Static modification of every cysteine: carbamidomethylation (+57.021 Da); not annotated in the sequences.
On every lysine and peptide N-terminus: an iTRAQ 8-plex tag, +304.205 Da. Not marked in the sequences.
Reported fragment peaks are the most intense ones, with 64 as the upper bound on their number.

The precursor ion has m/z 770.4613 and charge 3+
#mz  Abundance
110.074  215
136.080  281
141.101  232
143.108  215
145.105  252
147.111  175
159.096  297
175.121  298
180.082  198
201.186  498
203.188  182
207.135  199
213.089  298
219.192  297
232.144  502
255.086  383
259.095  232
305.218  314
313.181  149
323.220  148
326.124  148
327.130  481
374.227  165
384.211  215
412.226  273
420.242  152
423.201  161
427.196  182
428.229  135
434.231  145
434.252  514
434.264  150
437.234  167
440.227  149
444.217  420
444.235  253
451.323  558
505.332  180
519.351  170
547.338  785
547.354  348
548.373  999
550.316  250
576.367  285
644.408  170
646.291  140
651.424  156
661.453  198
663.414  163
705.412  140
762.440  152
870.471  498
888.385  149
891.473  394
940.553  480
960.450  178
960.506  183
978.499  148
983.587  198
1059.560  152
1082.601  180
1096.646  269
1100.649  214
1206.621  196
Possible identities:
  EIPPELILPDNILPK 99%
Error: -10.7 ppm
Bond coverage: 9 of 14
Residues the ladder does not order: P3-E5, P9-I12
Labelled peaks: 451.32 -> y1, 548.37 -> y2, 661.45 -> y3, 1100.65 -> y7, 434.25 -> b1, 547.34 -> b2, 870.47 -> b5, 983.59 -> b6, 1096.65 -> b7, 519.35 -> a2, 327.13 -> internal PDN
Likely interfering peptide: SLAEGESVEFAIESDPDGR (3+, m/z 771.37): 444.22 -> y4, 576.37 -> b3, 891.47 -> b6, 978.50 -> b7

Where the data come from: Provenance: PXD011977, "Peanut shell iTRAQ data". Biological source: Arachis hypogaea. Sample conditions: run type: fraction series; material: shell; extract: high-pH reversed-phase peptide fraction; itraq channels: mixed treatment conditions. The protease here was trypsin. The mass spectrometer used for acquisition was TripleTOF 5600.